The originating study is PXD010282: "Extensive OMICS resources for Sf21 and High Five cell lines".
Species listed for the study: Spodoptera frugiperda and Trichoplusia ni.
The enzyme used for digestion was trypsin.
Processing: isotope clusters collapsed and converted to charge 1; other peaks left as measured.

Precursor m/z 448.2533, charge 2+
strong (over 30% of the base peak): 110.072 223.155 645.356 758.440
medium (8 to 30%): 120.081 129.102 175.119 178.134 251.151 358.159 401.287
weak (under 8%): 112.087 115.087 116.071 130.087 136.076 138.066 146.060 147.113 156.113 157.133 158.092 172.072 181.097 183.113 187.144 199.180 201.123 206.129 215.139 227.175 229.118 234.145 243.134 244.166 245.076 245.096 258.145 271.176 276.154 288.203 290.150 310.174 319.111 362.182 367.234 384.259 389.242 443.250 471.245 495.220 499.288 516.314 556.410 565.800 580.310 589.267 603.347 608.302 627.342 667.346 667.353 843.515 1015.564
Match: HIEDLLR
Conf.: high, 99%
Modified residues: none
Precursor error: -0.3 ppm
Intensity explained: 77%
Bonds covered: 6 of 6
Observed mass: 894.492 Da
Peptide ends: one end was not made by the enzyme
Stretches of unproven order: none
Peak annotations: H immonium (110.072) | R-NH3 immonium (112.087) | y1-NH3 (158.092) | y1 (175.119) | int. LL-CO (199.180) | int. DL-CO (201.123) | int. IE-CO (215.139) | a2 (223.155) | int. LL (227.175) | int. DL (229.118) | int. IE (243.134) | int. ED (245.076) | b2 (251.151) | y2-NH3 (271.176) | y2 (288.203) | int. IED (358.159) | b3-H2O (362.182) | y3-NH3 (384.259) | y3 (401.287) | int. IEDL (471.245) | b4 (495.220) | y4-NH3 (499.288) | y4 (516.314) | a5 (580.310) | b5 (608.302) | y5-H2O (627.342) | y5 (645.356) | y6 (758.440)